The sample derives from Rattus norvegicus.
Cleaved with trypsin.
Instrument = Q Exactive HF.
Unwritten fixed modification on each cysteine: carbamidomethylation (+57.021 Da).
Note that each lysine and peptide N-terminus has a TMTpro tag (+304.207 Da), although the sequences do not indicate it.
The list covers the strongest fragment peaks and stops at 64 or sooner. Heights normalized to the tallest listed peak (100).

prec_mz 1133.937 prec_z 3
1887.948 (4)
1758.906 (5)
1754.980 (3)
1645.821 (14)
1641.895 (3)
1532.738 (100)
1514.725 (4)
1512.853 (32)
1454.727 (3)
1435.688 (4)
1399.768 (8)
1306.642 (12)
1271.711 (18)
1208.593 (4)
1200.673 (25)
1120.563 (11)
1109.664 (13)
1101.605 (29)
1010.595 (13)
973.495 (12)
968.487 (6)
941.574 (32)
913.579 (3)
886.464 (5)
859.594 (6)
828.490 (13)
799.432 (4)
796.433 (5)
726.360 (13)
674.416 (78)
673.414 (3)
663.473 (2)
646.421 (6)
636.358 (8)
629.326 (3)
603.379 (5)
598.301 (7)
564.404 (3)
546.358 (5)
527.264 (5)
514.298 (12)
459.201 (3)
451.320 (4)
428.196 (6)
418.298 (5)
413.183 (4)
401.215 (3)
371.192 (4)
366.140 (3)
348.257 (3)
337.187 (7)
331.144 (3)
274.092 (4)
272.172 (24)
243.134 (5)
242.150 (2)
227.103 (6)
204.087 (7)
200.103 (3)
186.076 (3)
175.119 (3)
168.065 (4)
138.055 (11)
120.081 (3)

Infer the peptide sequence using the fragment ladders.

Precursor at m/z 1133.937 and 3+, hence neutral mass 3398.789 Da.

y-ion series, C-terminus onward, starting at 19.018 (water plus a proton):
y1 175.119: +156.101 = R
y2 272.172: +97.053 = P
y3 401.215: +129.043 = E
y4 514.298: +113.083 = L/I
y5 629.326: +115.028 = D
y7 799.432: +170.106 = perhaps A + V, or G + L/I (order unknown)
y8 886.464: +87.032 = S
y9 973.495: +87.031 = S
y10 1120.563: +147.068 = F
y11 1306.642: +186.079 = W
y12 1435.688: +129.046 = E
y13 1532.738: +97.050 = P
y14 1645.821: +113.083 = L/I
y15 1758.906: +113.085 = L/I
y16 1887.948: +129.042 = E
Last y -> MH+ (whole peptide): 1511.85 = a stretch that the mass alone does not identify

b ladder (N-terminus first), start = proton (1.007):
b1 418.298: +417.291 = L/I with the terminal +304.21
b2 546.358: +128.060 = Q
b3 603.379: +57.021 = G
b4 674.416: +71.037 = A
b6 828.490: +154.074 = perhaps G + P (order unknown)
b7 941.574: +113.084 = L/I
b8 1101.605: +160.031 = C(+57.02)
b9 1200.673: +99.068 = V
b10 1271.711: +71.038 = A
b11 1399.768: +128.057 = Q
b12 1512.853: +113.085 = L/I
b13 1641.895: +129.042 = E
b14 1754.980: +113.085 = L/I

Reading, N- to C-terminus: LQGA[154.074 Da]LCVAQLELLPEWFSS[170.106 Da]DLEPR (unresolved stretches are given as masses). L stands for leucine or isoleucine, which have the same mass.

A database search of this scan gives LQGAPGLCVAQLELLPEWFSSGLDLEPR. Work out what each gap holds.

PG weighs 154.074, for the gap of 154.074.
GL weighs 170.106, for the gap of 170.106.
Calculated mass 3398.787 Da; observed 3398.789 Da.

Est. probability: 99%
Peak identities:
120.081 → immonium F
175.119 → y_1
200.103 → int. AQ
227.103 → int. PE
242.150 → int. QL
243.134 → int. LE
272.172 → y_2
331.144 → int. GLC
371.192 → int. QLE
401.215 → y_3
413.183 → int. PEW
418.298 → b_1
428.196 → int. PGLC
459.201 → int. CVAQ
514.298 → y_4
527.264 → int. PGLCV
546.358 → b_2
598.301 → int. PGLCVA
603.379 → b_3
629.326 → y_5
646.421 → a_4
674.416 → b_4
799.432 → y_7
828.490 → b_6
886.464 → y_8
913.579 → a_7
941.574 → b_7
973.495 → y_9
1101.605 → b_8
1120.563 → y_10
1200.673 → b_9
1271.711 → b_10
1306.642 → y_11
1399.768 → b_11
1435.688 → y_12
1512.853 → b_12
1514.725 → y_13-H2O
1532.738 → y_13
1641.895 → b_13
1645.821 → y_14
1754.980 → b_14
1758.906 → y_15
1887.948 → y_16